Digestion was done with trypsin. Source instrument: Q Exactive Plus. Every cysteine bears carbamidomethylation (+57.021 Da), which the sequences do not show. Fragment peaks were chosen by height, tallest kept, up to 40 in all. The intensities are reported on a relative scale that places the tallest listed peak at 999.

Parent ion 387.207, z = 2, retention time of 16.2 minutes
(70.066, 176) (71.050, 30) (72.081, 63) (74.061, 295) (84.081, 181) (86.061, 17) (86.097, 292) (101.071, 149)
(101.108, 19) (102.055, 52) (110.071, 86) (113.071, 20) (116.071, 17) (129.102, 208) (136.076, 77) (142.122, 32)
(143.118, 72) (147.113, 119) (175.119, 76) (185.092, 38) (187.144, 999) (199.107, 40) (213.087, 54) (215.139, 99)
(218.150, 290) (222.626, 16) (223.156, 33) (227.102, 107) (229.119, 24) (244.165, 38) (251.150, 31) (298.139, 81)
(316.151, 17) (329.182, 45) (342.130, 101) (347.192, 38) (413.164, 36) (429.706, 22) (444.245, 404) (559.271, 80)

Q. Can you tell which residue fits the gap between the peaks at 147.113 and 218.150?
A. A residue mass of 71.037, that of alanine (A), matches the observed gap of 71.037.

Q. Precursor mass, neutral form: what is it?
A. Computed: 772.399 Da. Method: (m/z − 1.00728) × 2.

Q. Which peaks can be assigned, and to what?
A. 147.113 (y1); 218.150 (y2); 347.192 (y3); 444.245 (y4); 222.626 (y4++); 559.271 (y5); 215.139 (b2); 129.102 (y1-H2O); 329.182 (y3-H2O); 74.061 (a1); 187.144 (a2); 185.092 (int DP-CO); 199.107 (int PE-CO); 213.087 (int DP); 227.102 (int PE); 229.119 (int LD); 298.139 (int PEA); 342.130 (int DPE); 413.164 (int DPEA); 70.066 (Imm-P); 84.081 (Imm-K-NH3); 86.097 (Imm-L/I); 101.108 (Imm-K); 102.055 (Imm-E)

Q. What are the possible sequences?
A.
- TLDPEAK, confident

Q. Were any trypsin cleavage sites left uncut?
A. Count: 0.

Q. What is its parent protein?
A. Complement C3 (C3, A0A8C0NYP3), residues 996 to 1002.

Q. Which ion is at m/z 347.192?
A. mz=347.192; ion=y3; description=the last 3 residues (EAK), charge 1+

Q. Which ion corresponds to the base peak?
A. The signal at m/z 187.144 is annotated a2: the first 2 residues (TL), charge 1+, minus CO.